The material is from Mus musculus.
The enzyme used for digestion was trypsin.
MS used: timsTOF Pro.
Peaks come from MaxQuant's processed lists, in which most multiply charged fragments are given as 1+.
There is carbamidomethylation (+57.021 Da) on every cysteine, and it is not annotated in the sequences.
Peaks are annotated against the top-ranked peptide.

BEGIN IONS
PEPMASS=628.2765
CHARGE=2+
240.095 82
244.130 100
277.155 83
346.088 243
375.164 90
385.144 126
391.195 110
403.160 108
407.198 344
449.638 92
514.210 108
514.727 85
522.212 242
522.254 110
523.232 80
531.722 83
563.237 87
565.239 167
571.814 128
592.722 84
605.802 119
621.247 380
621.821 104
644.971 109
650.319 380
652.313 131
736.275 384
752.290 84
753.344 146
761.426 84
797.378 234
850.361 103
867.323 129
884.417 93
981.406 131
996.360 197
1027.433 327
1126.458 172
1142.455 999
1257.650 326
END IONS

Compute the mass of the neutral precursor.
1254.538 Da, which is the difference m/z − 1.00728 multiplied by 2.

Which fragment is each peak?
- DDD internal, 346.09
- KDM internal, 375.16
- DFK internal, 391.20
- y3, 407.20
- y8^2+, 514.21
- y4, 522.21
- y5, 650.32
- y6, 797.38
- y8, 1027.43
- y9, 1142.46

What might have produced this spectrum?
  LDDDFKDMEK | secure

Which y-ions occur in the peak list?
y3, y4, y5, y6, y8 and y9.

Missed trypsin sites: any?
1, namely after K6.

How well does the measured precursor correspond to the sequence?
The computed m/z is 628.2792; the error is therefore -4.3 ppm.

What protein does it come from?
Endophilin-A2 (Sh3gl1, Q62419), residues 29 to 38.